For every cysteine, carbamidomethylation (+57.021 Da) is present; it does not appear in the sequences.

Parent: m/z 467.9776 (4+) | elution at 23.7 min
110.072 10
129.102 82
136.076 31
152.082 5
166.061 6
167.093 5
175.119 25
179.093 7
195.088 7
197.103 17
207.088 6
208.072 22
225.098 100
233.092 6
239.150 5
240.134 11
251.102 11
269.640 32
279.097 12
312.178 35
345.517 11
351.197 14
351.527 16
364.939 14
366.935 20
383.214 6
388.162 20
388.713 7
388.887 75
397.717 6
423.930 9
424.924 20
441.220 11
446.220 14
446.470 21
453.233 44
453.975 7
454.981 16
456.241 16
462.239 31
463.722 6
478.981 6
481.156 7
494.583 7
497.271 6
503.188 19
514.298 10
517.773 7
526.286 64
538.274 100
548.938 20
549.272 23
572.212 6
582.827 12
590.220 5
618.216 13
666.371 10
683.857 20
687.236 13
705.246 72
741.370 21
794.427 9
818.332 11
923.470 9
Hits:
1. SHYDSDIKEQKPEHR 99%
PTMs: none
Error: +0.0 ppm
Matched intensity: 77%
Bond coverage: 14 of 14
Precursor neutral mass: 1867.881 Da
Order not shown by the fragments: none
Fragment annotation:
225.10: b(2)+
538.27: y(4)+
388.89: y(9)+++
705.25: b(6)+
526.29: y(8)++
453.23: y(7)-H2O++
312.18: y(2)+
269.64: y(4)++
136.08: immonium Y
462.24: y(7)++
175.12: y(1)+
549.27: y(13)+++ isotope
446.47: y(14)++++ isotope
741.37: y(12)++
548.94: y(13)+++
388.16: b(3)+
683.86: y(11)++
503.19: b(4)+
197.10: a(2)+
456.24: y(11)+++
351.20: y(8)+++
446.22: y(14)++++
687.24: b(6)-H2O+
582.83: y(9)++
279.10: int. YD
441.22: y(3)+
818.33: b(7)+
251.10: int. YD-CO
110.07: immonium H
514.30: int. KEQK
666.37: y(5)+
794.43: y(6)+
923.47: y(7)+
494.58: y(12)+++
517.77: y(8)-NH3++
481.16: int. YDSD
388.71: y(6)-H2O++
397.72: y(6)++
463.72: p-NH3++++
572.21: b(5)-H2O+
207.09: b(2)-H2O+
590.22: b(5)+

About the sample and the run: The sample was prepared from Homo sapiens. Tandem mass spectra were obtained by HCD.